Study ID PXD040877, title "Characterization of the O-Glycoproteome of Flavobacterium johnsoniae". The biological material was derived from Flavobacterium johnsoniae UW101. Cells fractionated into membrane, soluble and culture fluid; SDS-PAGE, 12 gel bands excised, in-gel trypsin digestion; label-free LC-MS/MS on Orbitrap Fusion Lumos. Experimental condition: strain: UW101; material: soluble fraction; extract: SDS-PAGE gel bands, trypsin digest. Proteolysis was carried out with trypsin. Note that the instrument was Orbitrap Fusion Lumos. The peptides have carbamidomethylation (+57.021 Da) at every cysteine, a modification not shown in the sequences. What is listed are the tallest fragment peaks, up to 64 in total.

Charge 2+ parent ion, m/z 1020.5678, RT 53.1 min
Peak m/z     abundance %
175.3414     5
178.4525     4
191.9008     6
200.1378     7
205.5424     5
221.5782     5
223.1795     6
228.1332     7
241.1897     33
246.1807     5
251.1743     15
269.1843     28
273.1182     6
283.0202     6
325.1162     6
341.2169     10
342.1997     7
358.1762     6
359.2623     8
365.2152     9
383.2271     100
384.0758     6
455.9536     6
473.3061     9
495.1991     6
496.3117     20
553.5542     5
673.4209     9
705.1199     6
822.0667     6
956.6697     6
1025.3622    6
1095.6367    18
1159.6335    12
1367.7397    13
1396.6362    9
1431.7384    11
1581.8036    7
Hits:
1) [Acetyl]-LLNLIGNTPLM[Oxidation]ETVNLVK, probability 85%
Chemical formula: C91H158N22O28S | Theoretical neutral mass: 2039.1337 Da | Intensity explained: 74% | Bond coverage: 9 of 17 | Protein: Cysteine synthase (cysM, A5FGY3) | Position in protein: 6-23 | Organism: Flavobacterium johnsoniae
Peak annotations:
mz,ion
200.14,internal LN-CO
228.13,internal LN
241.19,a2
246.18,y2
251.17,b2-H2O
269.18,b2
273.12,internal GNT
341.22,internal LNL
358.18,internal PLM[Oxidation]
359.26,y3
365.22,b3-H2O
383.23,b3
473.31,y4
496.31,b4
673.42,y6
1095.64,y10-CH4SO
1159.63,y10
1367.74,y13-CH4SO
1431.74,y13